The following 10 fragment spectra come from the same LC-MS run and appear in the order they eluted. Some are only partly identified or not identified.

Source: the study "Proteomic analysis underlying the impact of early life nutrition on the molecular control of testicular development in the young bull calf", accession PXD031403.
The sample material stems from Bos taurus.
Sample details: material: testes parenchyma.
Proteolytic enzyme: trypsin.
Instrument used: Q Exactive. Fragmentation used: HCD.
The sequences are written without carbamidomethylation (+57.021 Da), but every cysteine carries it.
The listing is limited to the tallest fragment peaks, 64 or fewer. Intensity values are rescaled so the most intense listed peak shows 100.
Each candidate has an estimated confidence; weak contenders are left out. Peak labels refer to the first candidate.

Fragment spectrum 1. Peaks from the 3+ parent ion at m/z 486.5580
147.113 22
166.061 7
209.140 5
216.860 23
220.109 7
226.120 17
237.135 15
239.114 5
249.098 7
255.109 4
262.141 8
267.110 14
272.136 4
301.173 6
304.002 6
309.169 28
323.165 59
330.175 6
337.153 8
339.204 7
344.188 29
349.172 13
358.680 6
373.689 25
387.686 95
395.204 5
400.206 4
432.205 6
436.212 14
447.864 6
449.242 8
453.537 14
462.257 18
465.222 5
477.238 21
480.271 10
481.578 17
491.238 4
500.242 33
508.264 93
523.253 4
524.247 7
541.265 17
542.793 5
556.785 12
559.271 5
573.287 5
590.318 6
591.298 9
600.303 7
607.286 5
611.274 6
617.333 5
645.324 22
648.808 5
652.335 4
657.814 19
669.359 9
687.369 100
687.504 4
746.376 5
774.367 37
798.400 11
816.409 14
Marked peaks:
- y3, 395.204
- y4, 524.247
- y10^2, 611.274
- y11^3, 453.537
- b2, 237.135
- b6^2, 358.680
- y5-CH4SO, 607.286
- a2, 209.140
Match: VHVEHNAM(+15.99)EGYR
Posterior probability: 90%
Neutral mass: 1456.652 Da; Residues whose order the peaks leave open: V3-N6, A7-M8, G10-R12

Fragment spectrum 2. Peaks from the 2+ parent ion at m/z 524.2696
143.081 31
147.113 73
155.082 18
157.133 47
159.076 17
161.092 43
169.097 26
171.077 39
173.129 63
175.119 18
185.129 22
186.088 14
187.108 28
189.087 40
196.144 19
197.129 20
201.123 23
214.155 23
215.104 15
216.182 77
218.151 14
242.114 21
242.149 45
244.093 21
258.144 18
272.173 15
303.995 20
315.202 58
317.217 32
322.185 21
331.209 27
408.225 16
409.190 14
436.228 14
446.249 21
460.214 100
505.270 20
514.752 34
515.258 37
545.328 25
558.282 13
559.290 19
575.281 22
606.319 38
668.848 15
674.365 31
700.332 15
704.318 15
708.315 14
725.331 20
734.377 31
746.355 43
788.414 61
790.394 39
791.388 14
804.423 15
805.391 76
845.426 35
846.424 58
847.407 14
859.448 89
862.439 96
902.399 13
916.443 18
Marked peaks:
- y1, 147.113
- y7, 790.394
- b2, 159.076
- b3, 258.144
- y8-H2O^2, 436.228
- prec-H2O^2, 515.258
Match: SAVGTEINEK
Posterior probability: 55%
Close rivals: TSLNNEELK [5%]
More than one peptide fits the precursor and some of the fragments.
Neutral mass: 1046.525 Da

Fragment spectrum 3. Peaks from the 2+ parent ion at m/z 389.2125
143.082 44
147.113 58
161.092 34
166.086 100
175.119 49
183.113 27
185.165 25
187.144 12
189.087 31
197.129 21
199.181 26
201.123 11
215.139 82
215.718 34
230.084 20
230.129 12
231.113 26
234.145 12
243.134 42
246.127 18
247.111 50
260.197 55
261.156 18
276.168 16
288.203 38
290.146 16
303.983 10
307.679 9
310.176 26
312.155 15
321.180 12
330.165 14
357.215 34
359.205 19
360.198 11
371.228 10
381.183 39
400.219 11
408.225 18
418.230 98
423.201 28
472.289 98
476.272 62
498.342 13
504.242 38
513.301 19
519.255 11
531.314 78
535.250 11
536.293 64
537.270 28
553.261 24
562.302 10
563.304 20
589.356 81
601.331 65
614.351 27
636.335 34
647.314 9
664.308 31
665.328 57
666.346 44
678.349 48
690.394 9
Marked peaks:
- y1, 147.113
- y2, 234.145
- y3, 321.180
- y4, 418.230
- y5, 531.314
- y6, 678.349
- b2, 247.111
- b3, 360.198
- y4-H2O, 400.219
- y5-H2O, 513.301
- y6-CH4SO, 614.351
- b2-CH4SO, 183.113
- prec-CH4SO^2, 357.215
Match: VM(+15.99)LPSSK
Posterior probability: 99%
Neutral mass: 776.410 Da; Residues whose order the peaks leave open: none

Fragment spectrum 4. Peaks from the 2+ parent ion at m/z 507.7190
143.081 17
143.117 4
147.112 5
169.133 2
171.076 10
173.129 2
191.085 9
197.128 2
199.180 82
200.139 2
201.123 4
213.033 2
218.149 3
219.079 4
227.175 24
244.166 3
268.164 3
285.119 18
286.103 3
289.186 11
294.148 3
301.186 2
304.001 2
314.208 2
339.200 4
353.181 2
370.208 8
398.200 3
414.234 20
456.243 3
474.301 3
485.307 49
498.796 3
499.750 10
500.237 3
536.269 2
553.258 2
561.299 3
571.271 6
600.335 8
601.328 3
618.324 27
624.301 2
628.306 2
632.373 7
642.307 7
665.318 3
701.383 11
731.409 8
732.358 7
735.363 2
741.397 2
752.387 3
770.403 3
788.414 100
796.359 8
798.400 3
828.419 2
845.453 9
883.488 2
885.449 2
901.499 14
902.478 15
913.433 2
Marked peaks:
- y1, 147.112
- y2, 294.148
- y4, 536.269
- y5, 665.318
- y6, 796.359
- b2, 219.079
- y6-CH4SO, 732.358
- a2, 191.085
Match: SMMEEIM(+15.99)K
Posterior probability: 90%
Neutral mass: 1013.423 Da; Residues whose order the peaks leave open: S1-M2, E5-I6
Probable second peptide in the scan: LLSTDPVAAK, charge 2, m/z 507.80; its peaks: y2 218.149, b2 227.175, y3 289.186, b3 314.208, y5 485.307, y6 600.335, y7 701.383, y8 788.414, y9 901.499

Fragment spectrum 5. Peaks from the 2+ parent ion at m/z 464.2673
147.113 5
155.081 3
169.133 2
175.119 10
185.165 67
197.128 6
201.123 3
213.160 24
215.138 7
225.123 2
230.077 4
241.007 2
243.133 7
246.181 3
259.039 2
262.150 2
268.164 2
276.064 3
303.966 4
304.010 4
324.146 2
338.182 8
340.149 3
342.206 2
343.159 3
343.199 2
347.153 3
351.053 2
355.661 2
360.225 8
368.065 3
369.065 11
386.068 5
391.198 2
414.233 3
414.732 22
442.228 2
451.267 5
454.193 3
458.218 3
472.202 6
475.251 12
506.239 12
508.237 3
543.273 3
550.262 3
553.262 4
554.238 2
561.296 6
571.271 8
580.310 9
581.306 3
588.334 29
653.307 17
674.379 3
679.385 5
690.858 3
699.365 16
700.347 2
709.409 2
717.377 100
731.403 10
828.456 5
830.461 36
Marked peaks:
- y1, 175.119
- y2, 262.150
- y3, 391.198
- y5, 561.296
- y6, 674.379
- y7, 731.403
- y8, 828.456
- y8^2, 414.732
- b2, 197.128
- a2, 169.133
Match: VPGLGLESR
Posterior probability: 90%
Neutral mass: 926.520 Da; Residues whose order the peaks leave open: G5-L6

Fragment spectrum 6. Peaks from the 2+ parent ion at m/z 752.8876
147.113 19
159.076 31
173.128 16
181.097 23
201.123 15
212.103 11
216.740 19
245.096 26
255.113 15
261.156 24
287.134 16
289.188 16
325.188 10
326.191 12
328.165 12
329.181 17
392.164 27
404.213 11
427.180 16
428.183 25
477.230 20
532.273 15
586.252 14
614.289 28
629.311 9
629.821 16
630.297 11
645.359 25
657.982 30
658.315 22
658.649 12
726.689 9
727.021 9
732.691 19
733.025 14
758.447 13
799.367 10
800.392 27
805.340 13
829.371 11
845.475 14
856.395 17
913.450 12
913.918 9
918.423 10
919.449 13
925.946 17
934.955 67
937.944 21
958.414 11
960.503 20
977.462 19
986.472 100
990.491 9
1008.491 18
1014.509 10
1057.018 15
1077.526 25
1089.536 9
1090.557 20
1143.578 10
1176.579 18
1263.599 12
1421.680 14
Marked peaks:
- y1, 147.113
- y8, 919.449
- y9, 990.491
- y10, 1077.526
- y11, 1176.579
- b2, 201.123
- b3, 329.181
- b8-NH3, 829.371
- a2, 173.128
Match: TVQVSAMEDGNIIK
Posterior probability: 90%
Neutral mass: 1503.761 Da; Residues whose order the peaks leave open: T1-V2, M7-I13

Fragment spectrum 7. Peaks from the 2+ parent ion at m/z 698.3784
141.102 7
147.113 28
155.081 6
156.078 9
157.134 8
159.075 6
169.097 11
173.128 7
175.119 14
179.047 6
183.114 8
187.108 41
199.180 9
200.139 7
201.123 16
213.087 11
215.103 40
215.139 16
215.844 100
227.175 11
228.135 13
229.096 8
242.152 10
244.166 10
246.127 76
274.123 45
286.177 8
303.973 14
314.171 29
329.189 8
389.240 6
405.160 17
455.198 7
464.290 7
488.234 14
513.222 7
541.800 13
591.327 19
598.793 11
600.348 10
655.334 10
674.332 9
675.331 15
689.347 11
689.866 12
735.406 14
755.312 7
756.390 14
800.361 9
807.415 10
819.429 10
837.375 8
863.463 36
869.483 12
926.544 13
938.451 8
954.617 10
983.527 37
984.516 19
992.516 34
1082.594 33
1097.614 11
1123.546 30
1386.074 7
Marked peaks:
- y1, 147.113
- y3, 389.240
- y5, 655.334
- y6, 756.390
- y7, 869.483
- y8, 983.527
- y9, 1082.594
- y9^2, 541.800
- y10^2, 591.327
- b2, 215.103
- b3, 314.171
- a2, 187.108
- a3, 286.177
- prec-NH3^2, 689.866
Match: DVVVNLTHELEK
Posterior probability: 99%
Neutral mass: 1394.742 Da; Residues whose order the peaks leave open: D1-V2, H8-E9, L10-E11
Probable second peptide in the scan: CLMEGAGDVAFVK, charge 2, m/z 698.83; its peaks: b2 274.123, b3 405.160, y4 464.290, y7 735.406, y9 863.463, y11 1123.546

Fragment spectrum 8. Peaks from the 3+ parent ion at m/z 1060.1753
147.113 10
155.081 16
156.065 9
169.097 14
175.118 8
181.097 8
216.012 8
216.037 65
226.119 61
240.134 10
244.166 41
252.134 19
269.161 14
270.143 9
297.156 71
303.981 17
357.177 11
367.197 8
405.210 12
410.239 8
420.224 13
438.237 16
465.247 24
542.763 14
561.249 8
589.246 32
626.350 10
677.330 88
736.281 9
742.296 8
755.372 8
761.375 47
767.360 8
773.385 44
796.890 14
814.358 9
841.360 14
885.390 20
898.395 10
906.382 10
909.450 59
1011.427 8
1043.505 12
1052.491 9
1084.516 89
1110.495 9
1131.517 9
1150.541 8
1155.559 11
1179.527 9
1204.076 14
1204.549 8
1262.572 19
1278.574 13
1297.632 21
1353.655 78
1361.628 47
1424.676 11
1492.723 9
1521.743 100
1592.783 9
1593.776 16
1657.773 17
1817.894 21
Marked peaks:
- y1, 147.113
- y2, 244.166
- y10, 1084.516
- y10^2, 542.763
- y11, 1155.559
- y13, 1353.655
- y13^2, 677.330
- y15, 1521.743
- y15^2, 761.375
- y16, 1592.783
- y16^2, 796.890
- y19, 1817.894
- y19^2, 909.450
- b3, 357.177
- b6, 626.350
- b7, 773.385
- b11, 1131.517
- b13, 1361.628
- b17, 1657.773
- b4-H2O, 438.237
- b7-H2O, 755.372
- b13-CH4SO, 1297.632
- b17-CH4SO, 1593.776
- int(PG), 155.081
- int(AP), 169.097
- int(PGA), 226.119
- int(AAP), 240.134
- int(APT-H2O), 252.134
- int(APT), 270.143
- int(PGAA), 297.156
- int(PAPT), 367.197
- int(PGAAPA), 465.247
- int(PM(+15.99)GGMV), 589.246
Match: IQDVGLM(+15.99)PM(+15.99)GGMVPGAAPAPTAPEAAEEDVPK
Posterior probability: 80%
Close rivals: IQDVGLM(+15.99)PMGGM(+15.99)VPGAAPAPTAPEAAEEDVPK [10%]
Localization is not certain.
Neutral mass: 3177.504 Da

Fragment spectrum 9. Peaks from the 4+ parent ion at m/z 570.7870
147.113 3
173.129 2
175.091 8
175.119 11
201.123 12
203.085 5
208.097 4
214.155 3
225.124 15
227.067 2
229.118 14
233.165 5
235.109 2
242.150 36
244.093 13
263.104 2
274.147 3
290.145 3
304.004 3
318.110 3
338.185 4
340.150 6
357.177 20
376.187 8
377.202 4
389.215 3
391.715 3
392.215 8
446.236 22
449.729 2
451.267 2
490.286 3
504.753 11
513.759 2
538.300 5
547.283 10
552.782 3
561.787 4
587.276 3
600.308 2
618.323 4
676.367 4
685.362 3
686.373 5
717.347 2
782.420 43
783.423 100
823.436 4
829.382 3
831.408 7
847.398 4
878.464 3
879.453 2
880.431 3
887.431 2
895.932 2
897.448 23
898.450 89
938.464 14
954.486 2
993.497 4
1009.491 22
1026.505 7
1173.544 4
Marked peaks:
- y1, 175.119
- y2, 290.145
- y3, 389.215
- y4, 446.236
- y5, 547.283
- y5^2, 274.147
- y6, 618.323
- y9, 847.398
- y17^2, 895.932
- b2, 229.118
- b3, 376.187
- b15^2, 831.408
- y6-H2O, 600.308
- y9-H2O, 829.382
- a2, 201.123
Match: VEFLPVHWHSSLGGDATGVDR isolated at M+1
Posterior probability: 90%
Neutral mass: 2279.119 Da (M+1 peak); Residues whose order the peaks leave open: V1-E2, P5-L12, G13-D15
Probable second peptide in the scan: MADFWLTEK, charge 2, m/z 570.77; its peaks: y1 147.113, b2 203.085, b3 318.110, y3 377.202, y4 490.286, y5 676.367, y6 823.436, y7 938.464

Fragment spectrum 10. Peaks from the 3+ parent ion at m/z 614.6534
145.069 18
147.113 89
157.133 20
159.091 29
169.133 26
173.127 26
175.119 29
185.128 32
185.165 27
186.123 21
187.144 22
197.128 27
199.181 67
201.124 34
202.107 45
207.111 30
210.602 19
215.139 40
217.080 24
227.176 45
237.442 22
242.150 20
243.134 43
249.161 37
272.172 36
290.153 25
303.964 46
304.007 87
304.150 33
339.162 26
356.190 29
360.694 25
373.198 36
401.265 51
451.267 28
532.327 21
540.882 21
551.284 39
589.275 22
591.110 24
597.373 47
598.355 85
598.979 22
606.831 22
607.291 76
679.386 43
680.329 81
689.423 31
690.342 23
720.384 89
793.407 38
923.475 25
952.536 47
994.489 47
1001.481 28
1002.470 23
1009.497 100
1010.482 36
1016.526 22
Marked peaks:
- y1, 147.113
- y5, 551.284
- y6, 680.329
- y7, 793.407
- y9, 1009.497
- b5, 607.291
- b5^2, 304.150
- b6, 720.384
- b6^2, 360.694
- b5-H2O, 589.275
- int(NQL), 356.190
Match: LHNNQLISELESSVMK
Posterior probability: 90%
Neutral mass: 1840.938 Da; Residues whose order the peaks leave open: L1-Q5, S8-E9, S12-M15